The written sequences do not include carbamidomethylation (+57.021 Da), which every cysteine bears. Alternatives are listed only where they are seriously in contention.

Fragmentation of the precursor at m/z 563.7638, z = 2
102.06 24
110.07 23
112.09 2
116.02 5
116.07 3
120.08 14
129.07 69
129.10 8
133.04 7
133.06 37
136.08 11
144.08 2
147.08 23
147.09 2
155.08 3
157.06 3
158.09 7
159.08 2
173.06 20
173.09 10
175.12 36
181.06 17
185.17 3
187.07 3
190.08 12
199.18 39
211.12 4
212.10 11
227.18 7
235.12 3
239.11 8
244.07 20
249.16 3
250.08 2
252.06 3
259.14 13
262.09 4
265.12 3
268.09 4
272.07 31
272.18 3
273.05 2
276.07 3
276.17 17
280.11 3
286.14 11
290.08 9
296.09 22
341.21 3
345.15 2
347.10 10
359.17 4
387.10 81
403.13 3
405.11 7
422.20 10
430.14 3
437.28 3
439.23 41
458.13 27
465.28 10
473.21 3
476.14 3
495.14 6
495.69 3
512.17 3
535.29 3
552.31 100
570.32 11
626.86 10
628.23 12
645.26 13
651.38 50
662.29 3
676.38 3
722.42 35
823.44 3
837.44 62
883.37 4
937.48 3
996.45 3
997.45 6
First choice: ECDAVLYTR (99%)
Mods: only the fixed ones | Elemental formula: C47H75N13O17S | Error: +0.5 ppm | Bond coverage: 7 of 8 | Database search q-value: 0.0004 | Measured neutral mass: 1125.513 Da | Residues whose order the peaks leave open: E1-C2
Peaks accounted for:
  552.31 y4
  387.10 b3-H2O
  837.44 y7
  651.38 y5
  439.23 y3
  175.12 y1
  722.42 y6
  272.07 b2-H2O
  458.13 b4-H2O
  102.06 a1
  276.17 y2
  259.14 y2-NH3
  136.08 imm Y
  286.14 internal-DAV
  422.20 y3-NH3
  347.10 internal-CDA
  290.08 b2
  158.09 y1-NH3
  133.04 imm C(cam)
  405.11 b3
  262.09 a2
  265.12 internal-YT
  276.07 internal-CD
  187.07 internal-DA
  476.14 b4
  535.29 y4-NH3
  159.08 internal-DA-CO
  112.09 imm R-NH3

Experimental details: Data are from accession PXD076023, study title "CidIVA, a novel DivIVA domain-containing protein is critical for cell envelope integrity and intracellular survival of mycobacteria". The protease here was trypsin. Acquisition: HCD on orbitrap.